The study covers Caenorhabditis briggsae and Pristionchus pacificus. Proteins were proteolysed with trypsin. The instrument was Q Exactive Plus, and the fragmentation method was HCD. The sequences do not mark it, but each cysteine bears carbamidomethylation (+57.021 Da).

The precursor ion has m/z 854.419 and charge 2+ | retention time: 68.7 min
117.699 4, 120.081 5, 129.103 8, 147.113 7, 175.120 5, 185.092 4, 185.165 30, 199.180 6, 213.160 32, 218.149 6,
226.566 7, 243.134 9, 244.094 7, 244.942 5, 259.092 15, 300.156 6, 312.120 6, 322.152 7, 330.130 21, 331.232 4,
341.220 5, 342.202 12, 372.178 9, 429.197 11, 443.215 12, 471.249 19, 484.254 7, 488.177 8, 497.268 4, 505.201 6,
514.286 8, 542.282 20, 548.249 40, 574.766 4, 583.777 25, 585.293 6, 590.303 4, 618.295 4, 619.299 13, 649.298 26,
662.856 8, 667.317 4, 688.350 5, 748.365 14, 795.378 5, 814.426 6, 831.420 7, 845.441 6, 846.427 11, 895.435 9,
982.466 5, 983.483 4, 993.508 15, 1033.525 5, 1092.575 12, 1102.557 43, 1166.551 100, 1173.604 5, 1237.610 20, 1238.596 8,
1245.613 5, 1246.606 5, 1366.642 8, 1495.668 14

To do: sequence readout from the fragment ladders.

Taking the precursor at m/z 854.419 with its charge of 2+, we get a neutral mass of 1706.823 Da.

y ladder from the C-terminus, baseline water + proton = 19.018:
y1 175.120: +156.102 = R
y2 322.152: +147.032 = M(+15.99)
y4 548.249: +226.097 = maybe E + P; order not shown
y5 649.298: +101.049 = T
y6 748.365: +99.067 = V
y7 895.435: +147.070 = F
y8 982.466: +87.031 = S
y10 1166.551: +184.085 = maybe P + S; order not shown
y12 1366.642: +200.091 = maybe A + E; order not shown
y13 1495.668: +129.026 = E
Last y -> MH+ (whole peptide): 212.16 = maybe L/I + V; order not shown

We read the b series from the N-terminus, starting from a proton (1.007):
b2 213.160: +212.153 = maybe L/I + V; order not shown
b3 342.202: +129.042 = E
b4 471.249: +129.047 = E
b5 542.282: +71.033 = A

What the steps support is {212.153}EEA{184.085}SFVT{226.097}M[Oxidation]R; they leave the rest open.

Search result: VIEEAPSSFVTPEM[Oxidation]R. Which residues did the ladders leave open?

- VI: calculated 212.152, observed 212.153
- PS: calculated 184.085, observed 184.085
- PE: calculated 226.095, observed 226.097
Total: 1706.819 Da calculated, 1706.823 Da from the precursor.

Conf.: 99%
Fragment annotation: imm F (120.081) | y1 (175.120) | int(PS) (185.092) | a2 (185.165) | b2 (213.160) | int(IE) (243.134) | int(EE) (259.092) | int(EEA-H2O) (312.120) | y2 (322.152) | int(EEA) (330.130) | b3 (342.202) | int(IEE) (372.178) | int(IEEA) (443.215) | b4 (471.249) | y4-CH4SO (484.254) | a5 (514.286) | b5 (542.282) | y4 (548.249) | y10^2 (583.777) | y11^2 (619.299) | y5 (649.298) | y6 (748.365) | y7 (895.435) | y8 (982.466) | y10-CH4SO (1102.557) | y10 (1166.551) | y12 (1366.642) | y13 (1495.668)